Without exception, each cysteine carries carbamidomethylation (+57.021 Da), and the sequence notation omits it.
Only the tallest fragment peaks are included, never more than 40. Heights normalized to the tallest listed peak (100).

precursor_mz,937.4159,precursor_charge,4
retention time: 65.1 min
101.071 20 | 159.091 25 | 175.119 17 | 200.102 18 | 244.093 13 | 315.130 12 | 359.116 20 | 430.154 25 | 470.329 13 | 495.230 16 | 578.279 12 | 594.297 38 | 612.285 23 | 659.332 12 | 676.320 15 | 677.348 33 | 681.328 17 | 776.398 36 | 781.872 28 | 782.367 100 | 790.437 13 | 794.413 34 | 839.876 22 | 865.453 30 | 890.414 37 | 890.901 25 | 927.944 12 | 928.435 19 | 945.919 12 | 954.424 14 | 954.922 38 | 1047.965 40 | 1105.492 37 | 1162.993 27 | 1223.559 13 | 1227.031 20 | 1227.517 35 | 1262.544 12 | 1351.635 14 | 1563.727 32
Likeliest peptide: ASAGHAVSIAQDDAGADDWETDPDFVN[+0.9840]DVSEKEQR (confidence 80%); ASAGHAVSIAQDDAGADDWETDPDFVNDVSEKEQ[+0.9840]R (confidence 10%)
Positional isomers that this scan does not fully resolve.
Protein match: Src substrate cortactin (CTTN, Q14247); Species: Homo sapiens
Peak identities (best match):
m/z 175.119: y1
m/z 776.398: y6
m/z 1105.492: y9
m/z 1563.727: y13
m/z 782.367: y13(2+)
m/z 839.876: y14(2+)
m/z 890.414: y15(2+)
m/z 954.922: y16(2+)
m/z 1047.965: y17(2+)
m/z 1162.993: y19(2+)
m/z 1227.031: y21(2+)
m/z 1262.544: y22(2+)
m/z 495.230: b6
m/z 594.297: b7
m/z 681.328: b8
m/z 794.413: b9
m/z 865.453: b10
m/z 1223.559: b13
m/z 612.285: b13(2+)
m/z 1351.635: b15
m/z 676.320: b15(2+)
m/z 945.919: y16-H2O(2+)
m/z 200.102: int(AQ)
m/z 244.093: int(QD)
m/z 315.130: int(AQD)
m/z 430.154: int(AQDD)
m/z 101.071: imm. Q
m/z 159.091: imm. W

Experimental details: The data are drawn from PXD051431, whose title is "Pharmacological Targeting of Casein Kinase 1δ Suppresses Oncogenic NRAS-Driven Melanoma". Species sampled: Homo sapiens. Proteolysis was carried out with trypsin. Acquisition details: instrument Q Exactive, fragmentation HCD.